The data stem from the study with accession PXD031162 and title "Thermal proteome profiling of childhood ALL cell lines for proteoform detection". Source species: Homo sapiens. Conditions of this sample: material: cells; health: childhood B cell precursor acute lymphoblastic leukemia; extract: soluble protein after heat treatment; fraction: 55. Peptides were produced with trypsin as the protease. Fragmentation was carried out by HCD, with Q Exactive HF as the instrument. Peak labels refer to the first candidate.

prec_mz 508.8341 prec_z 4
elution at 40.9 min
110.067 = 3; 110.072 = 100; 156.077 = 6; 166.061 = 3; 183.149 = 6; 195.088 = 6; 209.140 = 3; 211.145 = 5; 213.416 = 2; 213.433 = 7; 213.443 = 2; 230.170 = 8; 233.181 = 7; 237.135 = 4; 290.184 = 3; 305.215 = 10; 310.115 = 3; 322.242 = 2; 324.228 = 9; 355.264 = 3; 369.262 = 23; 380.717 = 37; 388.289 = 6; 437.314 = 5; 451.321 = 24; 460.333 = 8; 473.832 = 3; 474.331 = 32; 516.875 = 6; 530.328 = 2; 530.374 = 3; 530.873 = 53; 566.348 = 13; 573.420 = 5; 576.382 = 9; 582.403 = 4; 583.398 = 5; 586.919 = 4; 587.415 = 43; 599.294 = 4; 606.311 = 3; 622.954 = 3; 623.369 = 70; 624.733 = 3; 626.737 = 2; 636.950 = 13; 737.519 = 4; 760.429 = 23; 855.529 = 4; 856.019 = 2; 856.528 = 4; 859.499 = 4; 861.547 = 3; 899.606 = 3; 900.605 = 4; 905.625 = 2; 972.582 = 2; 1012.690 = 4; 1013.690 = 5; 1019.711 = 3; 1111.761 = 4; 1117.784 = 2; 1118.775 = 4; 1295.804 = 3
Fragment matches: y1 +K[TMTpro] = 451.321; y2 +D = 566.348; y3 +G = 623.369; y4 +H = 760.429; y4^2 = 380.717; y5 +V = 859.499; y6 +L = 972.582; y9 +PIL = 1295.804; b1 +[TMTpro]-K[TMTpro] = 737.519; b1^2 = 369.262; b3^2 +PI = 474.331; b4^2 +L = 530.873; b5^2 +L = 587.415; b6^2 +V = 636.950; PI-28 internal = 183.149; HG internal = 195.088; VH-28 internal = 209.140; PI internal = 211.145; VH internal = 237.135; HGD internal = 310.115; PIL internal = 324.228; PILL internal = 437.314; imm H = 110.072; cleaved tag = 305.215
Call: [TMTpro]-K[TMTpro]PILLVHGDK[TMTpro]
Match probability: 99%
Calculated monoisotopic mass: 2031.3026 Da | Bond coverage: 8 of 9 | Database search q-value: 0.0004 | Protein: Tyrosyl-DNA phosphodiesterase 1 (TDP1, Q9NUW8) | Organism: Homo sapiens | Observed mass: 2031.307 Da | Order not fixed by the main ion series: P2-I3